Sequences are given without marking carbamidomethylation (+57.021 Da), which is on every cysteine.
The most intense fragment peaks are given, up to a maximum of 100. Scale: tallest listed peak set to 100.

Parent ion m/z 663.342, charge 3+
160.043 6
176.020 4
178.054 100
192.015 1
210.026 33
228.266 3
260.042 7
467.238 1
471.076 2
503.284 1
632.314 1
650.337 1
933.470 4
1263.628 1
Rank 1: NNGNILVN[Deamidated]SKPADFPASTK - 0.55
Measured neutral mass: 1987.004 Da
Peaks accounted for: 933.470: y9, 632.314: y12++, 503.284: y5, 1263.628: y12, 467.238: y9++

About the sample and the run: Taxon: Temnothorax nylanderi. Peptides were generated by digestion with trypsin. Fragmentation: HCD; instrument: Q Exactive HF.